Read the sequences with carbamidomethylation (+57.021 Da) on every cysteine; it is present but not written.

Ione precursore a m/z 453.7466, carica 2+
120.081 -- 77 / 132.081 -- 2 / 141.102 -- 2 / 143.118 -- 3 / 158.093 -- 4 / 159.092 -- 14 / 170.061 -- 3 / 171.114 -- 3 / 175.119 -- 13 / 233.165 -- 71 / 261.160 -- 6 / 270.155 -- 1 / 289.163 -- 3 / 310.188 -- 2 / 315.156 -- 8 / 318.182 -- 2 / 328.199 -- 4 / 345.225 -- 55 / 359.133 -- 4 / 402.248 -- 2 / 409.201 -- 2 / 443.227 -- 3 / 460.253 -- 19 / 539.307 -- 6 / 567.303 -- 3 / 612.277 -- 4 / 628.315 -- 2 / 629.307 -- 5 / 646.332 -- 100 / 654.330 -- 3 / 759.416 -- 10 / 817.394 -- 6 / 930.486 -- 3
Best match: FIWDGLR [very high, 99%]
Molecular formula: C44H63N11O10 | Intensity explained: 88% | Bonds covered: 5 of 6 | Organism: Brucella abortus | Measured neutral mass: 905.479 Da | Residues the ladder does not order: G5-L6
Peak annotations: F immonium at 120.081; y1-NH3 at 158.093; W immonium at 159.092; y1 at 175.119; a2 at 233.165; b2 at 261.160; y5-NH3^2 at 315.156; y3-NH3 at 328.199; y3 at 345.225; int WDG at 359.133; y4-NH3 at 443.227; y4 at 460.253; y5-NH3 at 629.307; y5 at 646.332; y6 at 759.416
Probable second peptide in the scan: LGLFLYDHLGGR, charge 3, m/z 454.25; its peaks: b2 at 171.114; y3 at 289.163; y4 at 402.248; y5 at 539.307; y6 at 654.330; y7 at 817.394; y8 at 930.486

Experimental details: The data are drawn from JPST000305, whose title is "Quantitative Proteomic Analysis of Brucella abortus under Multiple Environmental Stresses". The analysed material came from Brucella abortus. Sample conditions: strain: 104-M; material: cells. The protease here was trypsin. Mass spectrometer used: Q Exactive.